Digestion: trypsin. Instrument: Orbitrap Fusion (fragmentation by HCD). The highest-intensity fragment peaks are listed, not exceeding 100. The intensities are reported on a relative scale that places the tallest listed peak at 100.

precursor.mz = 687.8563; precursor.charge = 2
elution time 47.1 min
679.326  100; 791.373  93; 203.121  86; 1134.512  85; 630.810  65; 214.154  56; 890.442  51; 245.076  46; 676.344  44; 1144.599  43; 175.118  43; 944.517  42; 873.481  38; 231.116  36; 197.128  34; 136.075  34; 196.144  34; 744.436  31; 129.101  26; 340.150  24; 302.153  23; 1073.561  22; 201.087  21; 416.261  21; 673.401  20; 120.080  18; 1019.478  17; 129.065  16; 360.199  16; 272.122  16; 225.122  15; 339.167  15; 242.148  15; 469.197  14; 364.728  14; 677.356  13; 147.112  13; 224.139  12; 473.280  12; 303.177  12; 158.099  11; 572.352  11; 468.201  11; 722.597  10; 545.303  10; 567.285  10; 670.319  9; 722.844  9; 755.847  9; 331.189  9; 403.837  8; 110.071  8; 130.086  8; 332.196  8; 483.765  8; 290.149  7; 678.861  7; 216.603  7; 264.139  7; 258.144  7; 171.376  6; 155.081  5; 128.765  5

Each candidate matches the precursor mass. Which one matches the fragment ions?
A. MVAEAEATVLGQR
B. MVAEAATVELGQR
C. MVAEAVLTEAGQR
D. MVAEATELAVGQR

A; MVAEAEATVLGQR. b and y ions matched in the spectrum: 13 for A, 10 for B, 9 for C and 9 for D.

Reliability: 99%
Annotation:
- y1+, 175.118
- a2+, 203.121
- b2+, 231.116
- int. AEA, 272.122
- b3+, 302.153
- y2+, 303.177
- y3+, 360.199
- y4+, 473.280
- y5+, 572.352
- y6+, 673.401
- precursor-H2O++, 678.861
- y7+, 744.436
- y8+, 873.481
- y9+, 944.517
- y10+, 1073.561
- y11+, 1144.599